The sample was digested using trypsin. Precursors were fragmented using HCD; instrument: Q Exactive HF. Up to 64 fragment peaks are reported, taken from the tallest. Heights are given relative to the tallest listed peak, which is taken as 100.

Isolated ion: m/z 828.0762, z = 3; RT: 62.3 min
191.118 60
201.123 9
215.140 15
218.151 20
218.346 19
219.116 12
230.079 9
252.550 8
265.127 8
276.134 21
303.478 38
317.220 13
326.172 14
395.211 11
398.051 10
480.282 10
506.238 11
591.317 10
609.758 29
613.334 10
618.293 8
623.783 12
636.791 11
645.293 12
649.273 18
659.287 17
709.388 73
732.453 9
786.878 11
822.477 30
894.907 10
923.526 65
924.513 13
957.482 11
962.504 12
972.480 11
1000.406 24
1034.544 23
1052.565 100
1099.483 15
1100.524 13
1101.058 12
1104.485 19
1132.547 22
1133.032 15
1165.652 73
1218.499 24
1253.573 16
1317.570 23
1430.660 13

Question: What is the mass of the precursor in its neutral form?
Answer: It comes to 2481.207 Da, via (m/z − 1.00728) × 3.

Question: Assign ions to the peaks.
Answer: y2 +AK 218.151 | y3 +V 317.220 | y4 +Y 480.282 | y6 +TQ 709.388 | y7 +I 822.477 | y8 +T 923.526 | y9 +E 1052.565 | y10 +I 1165.652 | y20^2 1132.547 | b2 +AF 219.116 | b3 +G 276.134 | b11 1218.499 | b11^2 609.758 | b12 +V 1317.570 | b12^2 659.287 | b13 +I 1430.660 | b20^2 1133.032 | y2-NH3 201.123 | y5-NH3 591.317 | y9-H2O 1034.544 | b5-CH4SO 506.238 | b6-H2O 649.273 | b12-CH4SO 1253.573 | a2 191.118 | internal-TI 215.140

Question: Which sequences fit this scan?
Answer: AFGFM(ox)PDHGQNVIETITQYVAK (probable)

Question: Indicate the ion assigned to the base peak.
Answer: The peak at m/z 1052.565 belongs to y9, i.e. the last 9 residues (ETITQYVAK), charge 1+.

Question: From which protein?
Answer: Gelsolin (Gel, Q07171), residues 447 to 468.